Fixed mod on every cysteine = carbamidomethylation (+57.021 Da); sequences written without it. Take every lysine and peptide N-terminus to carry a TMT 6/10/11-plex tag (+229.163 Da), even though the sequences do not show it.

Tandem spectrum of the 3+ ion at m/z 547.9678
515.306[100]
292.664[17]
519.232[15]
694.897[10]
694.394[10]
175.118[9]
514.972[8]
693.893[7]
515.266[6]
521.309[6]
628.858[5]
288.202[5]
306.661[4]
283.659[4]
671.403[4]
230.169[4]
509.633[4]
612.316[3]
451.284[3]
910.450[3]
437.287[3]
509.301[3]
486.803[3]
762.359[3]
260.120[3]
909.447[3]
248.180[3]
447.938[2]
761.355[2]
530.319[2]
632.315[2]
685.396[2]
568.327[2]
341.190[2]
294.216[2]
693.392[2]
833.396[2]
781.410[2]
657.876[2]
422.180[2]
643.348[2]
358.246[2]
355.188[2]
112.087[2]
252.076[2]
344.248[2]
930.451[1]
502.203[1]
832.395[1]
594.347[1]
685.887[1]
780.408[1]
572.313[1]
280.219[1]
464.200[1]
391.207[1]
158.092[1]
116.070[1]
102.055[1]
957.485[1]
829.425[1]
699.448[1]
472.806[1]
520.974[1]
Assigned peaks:
112.087  imm. R-NH3
158.092  y1-NH3
175.118  y1
230.169  intact tag
288.202  y2
294.216  b1²⁺
358.246  b2²⁺
451.284  b3²⁺
486.803  b4²⁺
515.306  precursor-H3PO4³⁺
519.232  y8-H2O²⁺
521.309  b5-H2O²⁺
530.319  b5²⁺
572.313  y5-H3PO4
594.347  b6²⁺
628.858  b7-H3PO4²⁺
643.348  y6-H3PO4
685.396  b8-H3PO4²⁺
829.425  y7-H3PO4
957.485  y8-H3PO4
Proposed sequence: KQWASQS[Phospho]LR [fairly high]; or KQWAS[Phospho]QSLR [very low]
Localization is not certain.
Mods: phosphorylation on S7; Molecular formula: C64[13C]8H119N18[15N]2O21P; Monoisotopic mass: 1640.8805 Da; Matched intensity: 54%; Protein match: Uncharacterized protein lima1b isoform X1 (lima1b, A0AC58GRC9); Taxon: Danio rerio; Measured neutral mass: 1640.882 Da

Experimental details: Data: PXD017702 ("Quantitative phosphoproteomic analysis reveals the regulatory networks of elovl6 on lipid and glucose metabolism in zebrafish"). Species of origin: Danio rerio. Recorded for this sample: material: liver; extract: IMAC phosphopeptide enrichment; tmt mix: wild type and elovl6 knockout livers. Cleavage enzyme: trypsin. The instrument was Q Exactive Plus, and the fragmentation method was HCD.